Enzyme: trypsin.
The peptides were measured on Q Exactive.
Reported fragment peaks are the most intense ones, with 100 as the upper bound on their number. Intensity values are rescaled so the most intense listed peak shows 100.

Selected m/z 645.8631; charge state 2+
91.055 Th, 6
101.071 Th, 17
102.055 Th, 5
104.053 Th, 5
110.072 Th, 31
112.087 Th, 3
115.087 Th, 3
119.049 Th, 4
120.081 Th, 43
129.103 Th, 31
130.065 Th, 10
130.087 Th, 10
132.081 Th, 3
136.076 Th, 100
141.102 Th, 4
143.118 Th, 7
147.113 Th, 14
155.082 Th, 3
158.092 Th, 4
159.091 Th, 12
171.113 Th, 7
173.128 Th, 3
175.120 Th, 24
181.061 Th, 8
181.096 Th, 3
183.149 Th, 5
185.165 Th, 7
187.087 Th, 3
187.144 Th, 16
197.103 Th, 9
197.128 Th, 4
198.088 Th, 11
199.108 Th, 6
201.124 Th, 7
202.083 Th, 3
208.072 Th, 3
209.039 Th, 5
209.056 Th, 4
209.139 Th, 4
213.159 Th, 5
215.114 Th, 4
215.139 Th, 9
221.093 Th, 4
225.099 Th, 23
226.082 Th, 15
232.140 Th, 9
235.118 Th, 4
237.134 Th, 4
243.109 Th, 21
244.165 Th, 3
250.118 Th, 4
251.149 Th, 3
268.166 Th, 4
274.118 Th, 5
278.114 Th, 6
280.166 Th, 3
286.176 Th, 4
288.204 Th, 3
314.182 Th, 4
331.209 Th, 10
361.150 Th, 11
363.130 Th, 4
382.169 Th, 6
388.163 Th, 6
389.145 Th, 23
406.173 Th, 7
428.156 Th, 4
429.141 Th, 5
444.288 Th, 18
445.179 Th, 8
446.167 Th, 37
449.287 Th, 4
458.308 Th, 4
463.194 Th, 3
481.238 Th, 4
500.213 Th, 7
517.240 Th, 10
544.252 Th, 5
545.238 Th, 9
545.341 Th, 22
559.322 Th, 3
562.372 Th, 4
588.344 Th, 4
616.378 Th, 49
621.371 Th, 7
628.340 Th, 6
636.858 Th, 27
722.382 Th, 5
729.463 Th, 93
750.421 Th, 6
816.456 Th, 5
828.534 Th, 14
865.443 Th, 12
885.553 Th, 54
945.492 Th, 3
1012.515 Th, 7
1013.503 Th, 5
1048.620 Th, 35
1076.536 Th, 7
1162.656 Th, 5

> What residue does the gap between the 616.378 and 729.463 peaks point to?
Spacing 113.085 -> leucine or isoleucine (L/I), residue mass 113.084.

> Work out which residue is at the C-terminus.
R, that is, arginine.

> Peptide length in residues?
It contains 12 residues.

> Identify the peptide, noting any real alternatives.
QNYGVLATIVGR [99%]

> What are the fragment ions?
101.071 → a1
112.087 → imm. R-NH3
136.076 → imm. Y
158.092 → y1-NH3
175.120 → y1
185.165 → VL-CO internal
187.144 → TI-CO internal
197.128 → TI-H2O internal
213.159 → VL internal
215.114 → a2
215.139 → TI internal
221.093 → YG internal
225.099 → b2-H2O
226.082 → b2-NH3
232.140 → y2
243.109 → b2
268.166 → LAT-H2O internal
286.176 → LAT internal
314.182 → y3-NH3
331.209 → y3
388.163 → b3-H2O
389.145 → b3-NH3
406.173 → b3
445.179 → b4-H2O
446.167 → b4-NH3
463.194 → b4
544.252 → b5-H2O
545.238 → b5-NH3
545.341 → y5
616.378 → y6
636.858 → prec-H2O++
729.463 → y7
828.534 → y8
885.553 → y9
1048.620 → y10
1162.656 → y11
Likely co-fragmented peptide: GGYFDEYGIIR (2+), giving b3 278.114, y2 288.204, y4 458.308, y5 621.371, y7 865.443, y8 1012.515